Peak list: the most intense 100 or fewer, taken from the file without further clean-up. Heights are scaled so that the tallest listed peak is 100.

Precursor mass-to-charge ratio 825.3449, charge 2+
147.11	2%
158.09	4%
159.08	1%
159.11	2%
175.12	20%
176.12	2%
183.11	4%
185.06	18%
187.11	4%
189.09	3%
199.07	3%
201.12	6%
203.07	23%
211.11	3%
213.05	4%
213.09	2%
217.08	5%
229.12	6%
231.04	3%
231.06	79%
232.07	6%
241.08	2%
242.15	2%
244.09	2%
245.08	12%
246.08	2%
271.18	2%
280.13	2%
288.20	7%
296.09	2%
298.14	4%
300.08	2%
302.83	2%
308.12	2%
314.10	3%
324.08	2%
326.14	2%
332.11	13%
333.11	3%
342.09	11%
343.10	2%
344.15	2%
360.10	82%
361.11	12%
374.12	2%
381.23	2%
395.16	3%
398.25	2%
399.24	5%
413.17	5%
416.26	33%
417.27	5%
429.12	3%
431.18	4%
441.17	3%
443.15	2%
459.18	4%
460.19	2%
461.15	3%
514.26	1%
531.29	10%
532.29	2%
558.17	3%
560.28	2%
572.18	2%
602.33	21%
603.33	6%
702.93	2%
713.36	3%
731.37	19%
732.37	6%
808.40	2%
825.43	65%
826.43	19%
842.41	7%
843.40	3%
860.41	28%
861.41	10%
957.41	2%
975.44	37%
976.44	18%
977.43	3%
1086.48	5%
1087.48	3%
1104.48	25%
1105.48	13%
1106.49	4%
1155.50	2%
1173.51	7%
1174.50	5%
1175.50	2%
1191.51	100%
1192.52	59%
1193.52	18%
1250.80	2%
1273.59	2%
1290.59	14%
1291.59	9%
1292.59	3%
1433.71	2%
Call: DDEVSEDEEADQLR, almost certain
Modified residues: none; Elemental formula: C64H100N18O33; Calculated mass: 1648.6700 Da; Error: +3.2 ppm; Share of listed intensity explained: 81%; Bond coverage: 12 of 13; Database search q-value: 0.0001; Protein match: Peroxisomal leader peptide-processing protease (TYSND1, Q2T9J0); Measured neutral mass: 1648.675 Da; Order not shown by the fragments: none
Ion assignments: 158.09 y1-17, 159.11 internal VS-28, 175.12 y1, 176.12 y1+i, 187.11 internal VS, 189.09 internal SE-28, 199.07 internal SE-18, 201.12 internal EV-28, 203.07 a2, 211.11 internal EV-18, 213.05 b2-18, 217.08 internal SE, 229.12 internal EV, 231.06 b2, 232.07 b2+i, 242.15 internal QL, 244.09 internal DQ, 245.08 internal DE, 246.08 internal DE+i, 271.18 y2-17, 288.20 y2, 326.14 internal DEV-18, 332.11 a3, 333.11 a3+i, 342.09 b3-18, 343.10 b3-18+i, 344.15 internal DEV, 360.10 b3, 361.11 b3+i, 374.12 internal EDE, 398.25 y3-18, 399.24 y3-17, 416.26 y3, 417.27 y3+i, 431.18 a4, 441.17 b4-18, 459.18 b4, 461.15 internal SEDE, 514.26 y4-17, 531.29 y4, 532.29 y4+i, 602.33 y5, 603.33 y5+i, 713.36 y6-18, 731.37 y6, 860.41 y7, 861.41 y7+i, 975.44 y8, 976.44 y8+i, 1086.48 y9-18, 1087.48 y9-18+i, 1104.48 y9, 1105.48 y9+i, 1106.49 y9+2i, 1173.51 y10-18, 1174.50 y10-18+i, 1175.50 y10-18+2i, 1191.51 y10, 1192.52 y10+i, 1193.52 y10+2i, 1290.59 y11, 1291.59 y11+i, 1292.59 y11+2i

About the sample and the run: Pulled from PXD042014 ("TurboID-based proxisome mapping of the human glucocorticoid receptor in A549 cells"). Source species: Homo sapiens. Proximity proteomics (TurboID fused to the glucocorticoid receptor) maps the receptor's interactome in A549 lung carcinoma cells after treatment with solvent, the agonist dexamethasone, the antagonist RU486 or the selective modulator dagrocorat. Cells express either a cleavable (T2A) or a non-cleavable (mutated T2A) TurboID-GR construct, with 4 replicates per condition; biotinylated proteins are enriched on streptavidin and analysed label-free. Experimental condition: strain: A549; material: cells; extract: streptavidin pull-down of biotinylated proteins. Protease for the digest: trypsin. Setup: Q Exactive HF, HCD.